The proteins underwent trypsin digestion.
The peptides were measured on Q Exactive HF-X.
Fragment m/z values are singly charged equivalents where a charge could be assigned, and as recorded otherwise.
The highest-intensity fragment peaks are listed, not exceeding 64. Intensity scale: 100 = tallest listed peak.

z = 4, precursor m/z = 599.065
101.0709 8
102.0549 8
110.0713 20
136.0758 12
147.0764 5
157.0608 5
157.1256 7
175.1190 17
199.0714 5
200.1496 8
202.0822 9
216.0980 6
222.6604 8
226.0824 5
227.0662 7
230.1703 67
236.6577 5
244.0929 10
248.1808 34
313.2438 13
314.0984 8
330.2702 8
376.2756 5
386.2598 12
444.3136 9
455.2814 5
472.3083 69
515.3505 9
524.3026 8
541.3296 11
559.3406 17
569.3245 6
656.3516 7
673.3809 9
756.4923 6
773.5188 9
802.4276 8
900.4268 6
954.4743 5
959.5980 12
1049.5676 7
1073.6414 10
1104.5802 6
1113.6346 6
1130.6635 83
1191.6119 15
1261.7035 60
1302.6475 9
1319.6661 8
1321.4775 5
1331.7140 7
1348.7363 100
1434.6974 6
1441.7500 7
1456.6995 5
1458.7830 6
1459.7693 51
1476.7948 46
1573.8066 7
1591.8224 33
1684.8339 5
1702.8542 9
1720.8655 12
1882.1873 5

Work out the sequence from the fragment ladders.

For the precursor at m/z 599.065 in charge state 4+, the neutral mass is 2392.231 Da.

Here is the y series, read from the C-terminus and starting from water plus a proton (19.018):
y1 175.1190: +156.1012 = R
y ion 773.5188: +598.3998 = a gap, not read here
y ion 959.5980: +186.0792 = W
y ion 1073.6414: +114.0434 = N
y ion 1130.6635: +57.0221 = G
y ion 1261.7035: +131.0400 = M
y ion 1348.7363: +87.0328 = S
y ion 1476.7948: +128.0585 = Q
y ion 1591.8224: +115.0276 = D
y ion 1720.8655: +129.0431 = E
Remainder from the last y ion to MH+: 672.37 = a gap, not read here

The b ladder begins at 1.007 (a proton) and is read from the N-terminus:
b2 472.3083: +471.3010 = possibly K(+229.16) + N
b3 559.3406: +87.0323 = S
b4 673.3809: +114.0403 = N
b5 802.4276: +129.0467 = E

Result: [471.3010]SNEDQSMGNW[598.3998]R, incomplete where a mass is shown.

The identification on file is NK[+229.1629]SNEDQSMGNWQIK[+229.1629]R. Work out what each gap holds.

471.3010 = NK[+229.1629] (calculated 471.301)
598.3998 = QIK[+229.1629] (calculated 598.401)
Its calculated mass is 2392.232 Da, and the precursor gives 2392.231.

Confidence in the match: 99%
Peak labels:
m/z 1348.74: y9
m/z 1130.66: y7
m/z 472.31: b2
m/z 230.17: cleaved tag
m/z 1261.70: y8
m/z 1459.77: y10-17
m/z 1476.79: y10
m/z 1591.82: y11
m/z 559.34: b3
m/z 175.12: y1
m/z 1720.87: y12
m/z 959.60: y5
m/z 541.33: b3-18
m/z 1073.64: y6
m/z 244.09: internal NE
m/z 1702.85: y12-18
m/z 673.38: b4
m/z 202.08: internal SN
m/z 444.31: a2
m/z 515.35: y2-17
m/z 773.52: y4
m/z 802.43: b5
m/z 101.07: Imm-Q
m/z 102.05: Imm-E
m/z 656.35: b4-17
m/z 1573.81: y11-18
m/z 1331.71: y9-17
m/z 900.43: b6-17
m/z 216.10: internal QS
m/z 1113.63: y7-17
m/z 1458.78: y10-18
m/z 756.49: y4-17
m/z 455.28: b2-17
m/z 226.08: internal NE-18
m/z 236.66: b2^2+